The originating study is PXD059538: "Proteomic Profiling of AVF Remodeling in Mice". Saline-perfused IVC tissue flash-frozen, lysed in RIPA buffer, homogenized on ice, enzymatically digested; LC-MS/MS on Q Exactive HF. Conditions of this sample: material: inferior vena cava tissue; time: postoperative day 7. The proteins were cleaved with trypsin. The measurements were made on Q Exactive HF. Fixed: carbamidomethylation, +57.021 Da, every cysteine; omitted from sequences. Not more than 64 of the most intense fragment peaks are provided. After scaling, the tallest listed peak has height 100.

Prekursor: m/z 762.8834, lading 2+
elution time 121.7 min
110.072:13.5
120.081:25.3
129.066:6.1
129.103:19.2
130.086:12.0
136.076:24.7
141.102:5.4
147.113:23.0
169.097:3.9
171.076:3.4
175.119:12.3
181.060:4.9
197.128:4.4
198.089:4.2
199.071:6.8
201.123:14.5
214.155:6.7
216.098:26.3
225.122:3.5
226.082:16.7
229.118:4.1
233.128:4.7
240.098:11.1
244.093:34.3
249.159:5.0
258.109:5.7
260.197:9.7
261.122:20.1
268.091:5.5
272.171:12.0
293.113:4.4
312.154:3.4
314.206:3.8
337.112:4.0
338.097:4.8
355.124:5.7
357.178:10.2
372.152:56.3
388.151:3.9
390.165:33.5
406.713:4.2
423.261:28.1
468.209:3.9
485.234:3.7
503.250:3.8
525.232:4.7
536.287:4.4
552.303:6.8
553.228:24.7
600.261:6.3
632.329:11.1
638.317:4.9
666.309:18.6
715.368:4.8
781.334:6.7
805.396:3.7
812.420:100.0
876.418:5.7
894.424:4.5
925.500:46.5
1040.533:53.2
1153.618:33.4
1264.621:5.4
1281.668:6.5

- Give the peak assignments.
  y1 147.113
y2 260.197
y3 423.261
y4 552.303
y5 715.368
y6 812.420
y6 2+ 406.713
y7 925.500
y8 1040.533
y9 1153.618
y10 1281.668
b2 244.093
b3 372.152
b4 485.234
b5 600.261
y1-H2O 129.103
y1-NH3 130.086
y10-H2O 2+ 632.329
b2-H2O 226.082
b3-NH3 355.124
b4-NH3 468.209
a2 216.098
int(LD-CO) 201.123
int(LD) 229.118
int(PY-CO) 233.128
int(EQ-H2O) 240.098
int(EQ) 258.109
int(PY) 261.122
int(YE) 293.113
int(QLD) 357.178
int(PYE) 390.165
int(LPYE) 503.250
int(PYEY) 553.228
int(PYEYL) 666.309
imm(Y) 136.076

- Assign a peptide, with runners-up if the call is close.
  NEQLDLPYEYLK, 99%

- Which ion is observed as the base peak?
  The ion y6 accounts for m/z 812.420: the last 6 residues (PYEYLK), charge 1+.

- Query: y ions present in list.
  y1, y2, y3, y4, y5, y6, y7, y8, y9 and y10.